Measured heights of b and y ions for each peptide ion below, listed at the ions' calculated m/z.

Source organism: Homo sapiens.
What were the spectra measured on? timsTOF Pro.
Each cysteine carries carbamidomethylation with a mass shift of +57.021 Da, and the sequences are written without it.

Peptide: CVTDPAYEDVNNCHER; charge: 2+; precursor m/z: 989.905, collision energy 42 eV
[260.106:100](b2) [807.334:89](b7) [829.337:74](y6) [476.181:61](b4) [1043.432:48](y8)
[644.271:45](b6) [1335.538:44](y10) [936.377:21](b8)

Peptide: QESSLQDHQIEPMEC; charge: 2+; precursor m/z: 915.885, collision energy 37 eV
[536.184:100](y4) [665.227:38](y5) [1295.586:28](b11) [778.311:25](y6) [439.132:14](y3)

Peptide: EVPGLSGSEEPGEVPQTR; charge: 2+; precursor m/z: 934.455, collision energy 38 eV
[856.405:100](b9) [501.278:80](y4) [583.309:69](b6) [496.277:60](b5) [640.330:60](b7)
[1012.506:50](y9) [985.447:41](b10) [1268.564:38](b13) [1139.521:36](b12) [1367.633:36](b14)
[600.346:34](y5) [883.463:26](y8)

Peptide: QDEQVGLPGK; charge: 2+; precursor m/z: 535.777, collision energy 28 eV
[471.293:100](y5) [301.187:53](y3) [570.361:52](y6) [501.194:42](b4) [698.420:37](y7)
[827.462:32](y8) [770.368:30](b7) [414.271:29](y4) [942.489:24](y9) [373.135:22](b3)
[924.442:14](b9) [657.284:6](b6)

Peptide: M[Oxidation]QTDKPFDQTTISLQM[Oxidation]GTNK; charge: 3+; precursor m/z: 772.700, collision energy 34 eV
[605.311:100](y11++) [894.435:89](y8) [490.213:73](b8++) [755.348:71](b13++) [447.721:69](y8++)
[554.787:68](y10++) [977.948:64](b17++) [1007.519:62](y9) [492.176:60](b4) [717.324:55](b6)
[404.205:55](y7++) [655.290:53](b11++) [1107.478:52](b9) [504.263:50](y9++) [554.242:48](b9++)
[604.766:47](b10++) [261.156:41](y2) [726.854:40](y13++) [711.832:38](b12++) [566.260:38](y5)
[875.919:36](b15++) [811.890:35](b14++) [276.101:34](b2) [1208.525:33](b10) [1020.999:33](y18++)
[669.340:32](y12++) [912.962:32](y16++) [1108.567:32](y10) [362.203:30](y3) [419.225:29](y4)
[979.419:29](b8) [377.149:26](b3) [848.914:25](y15++) [694.319:24](y6) [970.475:24](y17++)
[620.271:23](b5) [864.392:23](b7) [1028.472:21](b18++) [807.403:10](y7)

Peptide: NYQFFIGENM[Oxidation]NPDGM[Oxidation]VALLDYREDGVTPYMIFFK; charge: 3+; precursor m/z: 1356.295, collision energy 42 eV
[1586.658:100](b13) [700.309:94](b5) [553.241:87](b4) [813.393:70](b6) [940.948:44](y15++)
[1317.655:40](y11) [406.172:12](b3)

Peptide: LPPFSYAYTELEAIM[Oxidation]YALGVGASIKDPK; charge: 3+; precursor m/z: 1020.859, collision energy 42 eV
[542.822:100](y11++) [244.166:63](y2) [776.398:49](b7) [914.531:39](y9)